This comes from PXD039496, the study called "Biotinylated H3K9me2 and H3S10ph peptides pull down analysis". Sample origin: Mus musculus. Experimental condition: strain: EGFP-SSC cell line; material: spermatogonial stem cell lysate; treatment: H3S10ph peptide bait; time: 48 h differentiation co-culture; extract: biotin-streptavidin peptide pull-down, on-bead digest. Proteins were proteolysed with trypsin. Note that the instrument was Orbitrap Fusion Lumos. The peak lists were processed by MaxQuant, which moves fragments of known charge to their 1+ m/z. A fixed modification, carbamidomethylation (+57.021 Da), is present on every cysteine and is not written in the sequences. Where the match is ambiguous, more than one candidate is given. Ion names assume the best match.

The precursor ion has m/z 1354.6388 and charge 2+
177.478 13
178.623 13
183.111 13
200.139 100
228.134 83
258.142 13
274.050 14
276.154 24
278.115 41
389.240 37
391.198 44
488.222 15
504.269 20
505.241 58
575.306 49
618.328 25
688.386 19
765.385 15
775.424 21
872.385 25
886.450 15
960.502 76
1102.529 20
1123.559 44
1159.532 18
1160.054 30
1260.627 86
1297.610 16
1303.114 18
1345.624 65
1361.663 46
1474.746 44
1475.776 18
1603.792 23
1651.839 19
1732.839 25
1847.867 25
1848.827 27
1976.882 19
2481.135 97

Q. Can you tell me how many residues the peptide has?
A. 23 residues in total.

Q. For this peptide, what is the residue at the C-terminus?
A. K, lysine.

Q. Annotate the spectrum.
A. y2 +EK (276.154), y3 +I (389.240), y4 +D (504.269), y5 +A (575.306), y6 +L (688.386), y7 +S (775.424), y9 +GQ (960.502), y10 +Y (1123.559), y11 +H (1260.627), y12 +T (1361.663), y13 +L (1474.746), y14 +E (1603.792), y15 +E (1732.839), y16 +D (1847.867), y17 +E (1976.882), y19++ +LN (1102.529), y20++ +N (1159.532), y21 +Y (2481.135), y22++ +I (1297.610), b2 +NI (228.134), b3 +Y (391.198), b4 +N (505.241), b5 +L (618.328), y2-H2O (258.142), y8-NH3 (886.450), b4-NH3 (488.222), a2 (200.139), p-H2O++ (1345.624), int YN (278.115)

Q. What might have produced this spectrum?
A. NIYNLNEDEELTHYGQSLADIEK, firm, 99%

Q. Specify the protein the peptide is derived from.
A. Nucleolar protein 14 (Nop14, Q8R3N1), residues 117 to 139.